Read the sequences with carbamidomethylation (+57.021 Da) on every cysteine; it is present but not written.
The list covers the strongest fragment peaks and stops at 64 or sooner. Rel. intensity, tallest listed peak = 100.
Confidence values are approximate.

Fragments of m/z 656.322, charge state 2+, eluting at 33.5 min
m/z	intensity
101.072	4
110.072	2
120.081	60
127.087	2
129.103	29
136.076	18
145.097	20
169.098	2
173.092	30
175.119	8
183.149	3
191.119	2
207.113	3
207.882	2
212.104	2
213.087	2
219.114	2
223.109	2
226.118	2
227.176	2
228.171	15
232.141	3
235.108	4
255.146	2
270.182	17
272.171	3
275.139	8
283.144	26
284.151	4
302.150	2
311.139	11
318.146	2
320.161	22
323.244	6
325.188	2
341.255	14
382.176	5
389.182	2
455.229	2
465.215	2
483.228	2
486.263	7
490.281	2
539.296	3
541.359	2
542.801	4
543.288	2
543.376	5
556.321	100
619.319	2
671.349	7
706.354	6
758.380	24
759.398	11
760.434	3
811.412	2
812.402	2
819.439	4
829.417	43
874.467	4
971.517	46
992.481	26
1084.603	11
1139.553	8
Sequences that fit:
#1 TAFYASDPNLGR (0.99)
Modified residues: none; Bond coverage: 8 of 11; Precursor neutral mass: 1310.629 Da; Residues whose order the peaks leave open: T1-A2, P8-L10
Assignments:
120.081,imm. F
136.076,imm. Y
145.097,a2
173.092,b2
175.119,y1
191.119,int. AF-CO
207.113,int. YA-CO
212.104,int. PN
213.087,int. DP
219.114,int. AF
232.141,y2
235.108,int. YA
283.144,int. FY-CO
302.150,b3-H2O
311.139,int. FY
320.161,b3
325.188,int. PNL
382.176,int. AFY
455.229,a4
465.215,b4-H2O
483.228,b4
539.296,y5-NH3
556.321,y5
671.349,y6
758.380,y7
811.412,y8-H2O
829.417,y8
992.481,y9
1139.553,y10

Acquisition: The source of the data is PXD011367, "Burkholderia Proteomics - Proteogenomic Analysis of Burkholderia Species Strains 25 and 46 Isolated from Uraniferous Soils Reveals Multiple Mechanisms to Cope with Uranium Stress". Organism(s): Burkholderia sp. H5.7(2011). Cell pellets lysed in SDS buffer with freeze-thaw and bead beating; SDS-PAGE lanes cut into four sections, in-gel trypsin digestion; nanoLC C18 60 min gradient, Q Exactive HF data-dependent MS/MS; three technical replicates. Conditions of this sample: strain: SRS-46; genome: SAMN08567954; material: cells; treatment: uranyl nitrate; dose: 1000 µM uranium; time: 1 day; medium: 4 M medium with 0.04% yeast extract. Cleavage enzyme: trypsin.